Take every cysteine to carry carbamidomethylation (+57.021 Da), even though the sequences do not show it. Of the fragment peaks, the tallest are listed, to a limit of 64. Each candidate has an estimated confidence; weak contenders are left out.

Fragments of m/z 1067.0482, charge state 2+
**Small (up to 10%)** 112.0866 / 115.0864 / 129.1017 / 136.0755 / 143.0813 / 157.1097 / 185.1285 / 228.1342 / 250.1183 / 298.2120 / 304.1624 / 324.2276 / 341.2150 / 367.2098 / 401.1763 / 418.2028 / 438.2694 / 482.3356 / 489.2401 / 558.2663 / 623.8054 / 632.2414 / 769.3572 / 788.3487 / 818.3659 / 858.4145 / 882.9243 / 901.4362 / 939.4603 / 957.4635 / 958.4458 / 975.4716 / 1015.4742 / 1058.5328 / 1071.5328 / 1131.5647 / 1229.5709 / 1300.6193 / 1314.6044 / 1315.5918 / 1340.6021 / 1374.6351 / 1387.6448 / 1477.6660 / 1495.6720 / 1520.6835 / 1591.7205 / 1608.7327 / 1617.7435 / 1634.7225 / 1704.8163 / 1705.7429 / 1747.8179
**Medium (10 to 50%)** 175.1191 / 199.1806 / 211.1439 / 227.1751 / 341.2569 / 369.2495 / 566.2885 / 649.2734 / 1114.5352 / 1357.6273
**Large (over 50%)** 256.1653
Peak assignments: 175.1191 (y1), 304.1624 (y2), 418.2028 (y3), 489.2401 (y4), 649.2734 (y5), 1131.5647 (y9), 566.2885 (y9++), 623.8054 (y10++), 1374.6351 (y12), 769.3572 (y13++), 882.9243 (y15++), 939.4603 (y16++), 143.0813 (b2), 256.1653 (b3), 369.2495 (b4), 482.3356 (b5), 157.1097 (y1-H2O), 401.1763 (y3-NH3), 632.2414 (y5-NH3), 788.3487 (y6-NH3), 901.4362 (y7-NH3), 1015.4742 (y8-NH3), 1114.5352 (y9-NH3), 1229.5709 (y10-NH3), 1300.6193 (y11-NH3), 1357.6273 (y12-NH3), 1520.6835 (y13-NH3), 1634.7225 (y14-NH3), 1747.8179 (y15-NH3), 115.0864 (a2), 341.2569 (a4), 1058.5328 (prec-NH3++), 185.1285 (internal-AL), 199.1806 (internal-LL-CO), 227.1751 (internal-LL), 228.1342 (internal-IN), 298.2120 (internal-ALL), 341.2150 (internal-LIN), 112.0866 (imm R-NH3), 136.0755 (imm Y)
Best candidate: AALLINYGADVNLRCANER 99%
PTMs: only the fixed ones; Formula: C90H149N29O29S; Precursor mass error: +1.0 ppm; Share of listed intensity explained: 80%; Stretches of unproven order: G8-A9, V11-R14

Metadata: Experimental condition: run type: standard. Ions fragmented via HCD. The peptides are synthetic standards.